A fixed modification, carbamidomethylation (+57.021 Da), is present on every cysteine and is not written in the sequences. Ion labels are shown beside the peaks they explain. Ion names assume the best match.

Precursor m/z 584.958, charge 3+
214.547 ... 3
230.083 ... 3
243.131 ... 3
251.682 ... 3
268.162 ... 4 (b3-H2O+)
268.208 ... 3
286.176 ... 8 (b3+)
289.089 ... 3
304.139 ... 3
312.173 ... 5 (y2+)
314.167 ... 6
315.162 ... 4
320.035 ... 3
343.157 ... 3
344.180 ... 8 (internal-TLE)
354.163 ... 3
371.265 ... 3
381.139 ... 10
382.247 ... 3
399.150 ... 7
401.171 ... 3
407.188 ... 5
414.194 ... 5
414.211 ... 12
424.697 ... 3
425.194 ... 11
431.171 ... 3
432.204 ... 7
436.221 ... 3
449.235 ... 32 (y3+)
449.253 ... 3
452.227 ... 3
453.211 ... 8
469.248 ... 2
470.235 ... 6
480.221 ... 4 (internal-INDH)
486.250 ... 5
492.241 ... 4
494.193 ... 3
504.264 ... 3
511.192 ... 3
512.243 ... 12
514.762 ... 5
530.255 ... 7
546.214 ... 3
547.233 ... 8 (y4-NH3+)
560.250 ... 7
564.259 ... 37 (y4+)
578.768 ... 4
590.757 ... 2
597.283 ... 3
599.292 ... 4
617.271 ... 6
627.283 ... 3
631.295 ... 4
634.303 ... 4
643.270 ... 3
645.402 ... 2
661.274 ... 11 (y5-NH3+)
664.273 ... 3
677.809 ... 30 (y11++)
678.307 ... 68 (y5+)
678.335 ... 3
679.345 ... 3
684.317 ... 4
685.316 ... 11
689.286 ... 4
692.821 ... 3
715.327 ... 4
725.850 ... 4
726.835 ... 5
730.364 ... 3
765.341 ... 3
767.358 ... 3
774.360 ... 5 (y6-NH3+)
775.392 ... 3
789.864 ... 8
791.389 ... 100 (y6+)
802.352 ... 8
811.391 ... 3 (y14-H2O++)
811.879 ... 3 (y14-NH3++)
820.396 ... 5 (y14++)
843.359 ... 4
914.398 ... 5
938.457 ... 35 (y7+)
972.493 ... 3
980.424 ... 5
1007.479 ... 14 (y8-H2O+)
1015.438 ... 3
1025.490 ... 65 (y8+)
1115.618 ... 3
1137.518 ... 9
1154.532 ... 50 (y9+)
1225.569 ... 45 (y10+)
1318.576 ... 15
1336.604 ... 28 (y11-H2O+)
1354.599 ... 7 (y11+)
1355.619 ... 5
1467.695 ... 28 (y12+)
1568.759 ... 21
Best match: IATLEAESFINDHHR
Reliability: 99%
Modified residues: none; Elemental formula: C76H117N23O25; Monoisotopic mass: 1751.8591 Da; Neutral mass: 1751.852 Da; Residues whose order the peaks leave open: A2-T3, H14-R15

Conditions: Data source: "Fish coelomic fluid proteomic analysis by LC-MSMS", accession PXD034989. Cleaved with trypsin. The spectra were recorded on timsTOF Pro.